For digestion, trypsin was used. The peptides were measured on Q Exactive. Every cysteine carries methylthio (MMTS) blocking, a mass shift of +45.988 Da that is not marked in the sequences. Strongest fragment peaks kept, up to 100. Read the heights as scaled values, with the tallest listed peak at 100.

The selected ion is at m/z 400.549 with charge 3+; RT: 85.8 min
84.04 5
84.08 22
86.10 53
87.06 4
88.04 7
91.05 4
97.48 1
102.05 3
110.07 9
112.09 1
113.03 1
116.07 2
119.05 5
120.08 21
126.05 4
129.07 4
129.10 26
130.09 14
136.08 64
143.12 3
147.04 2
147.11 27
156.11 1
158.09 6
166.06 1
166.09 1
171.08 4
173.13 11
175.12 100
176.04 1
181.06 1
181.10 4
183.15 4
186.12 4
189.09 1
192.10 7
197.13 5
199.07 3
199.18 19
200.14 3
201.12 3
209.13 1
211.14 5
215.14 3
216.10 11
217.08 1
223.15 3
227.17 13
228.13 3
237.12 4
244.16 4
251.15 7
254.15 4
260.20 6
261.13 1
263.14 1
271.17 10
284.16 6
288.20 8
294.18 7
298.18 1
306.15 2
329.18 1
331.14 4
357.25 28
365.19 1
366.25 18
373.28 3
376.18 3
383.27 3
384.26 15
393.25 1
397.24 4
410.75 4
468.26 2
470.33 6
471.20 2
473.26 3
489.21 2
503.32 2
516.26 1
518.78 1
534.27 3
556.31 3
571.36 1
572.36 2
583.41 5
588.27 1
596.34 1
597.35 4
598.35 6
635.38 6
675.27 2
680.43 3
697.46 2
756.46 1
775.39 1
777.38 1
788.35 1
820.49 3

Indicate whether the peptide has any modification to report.
No modification to report.

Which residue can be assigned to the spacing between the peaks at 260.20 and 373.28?
The residue matching the gap of 113.08 is leucine or isoleucine (L/I), residue mass 113.08.

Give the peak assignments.
y1 +K = 147.11, y2 +L = 260.20, y3 +L = 373.28, y5 +FD = 635.38, y7 +GK = 820.49, y7 2+ = 410.75, y8 2+ +D = 468.26, y9 2+ +T = 518.78, y1-H2O = 129.10, y1-NH3 = 130.09, a2 = 237.12, int(FDL) = 376.18, imm. K-NH3 = 84.08, imm. L/I = 86.10, imm. D = 88.04, imm. F = 120.08, imm. Y = 136.08

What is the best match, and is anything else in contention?
#1 YTDGKFDLLK | confident, 99%

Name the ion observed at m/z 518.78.
m/z 518.78 is assigned as y9 2+, that is, the last 9 residues (TDGKFDLLK), charge 2+.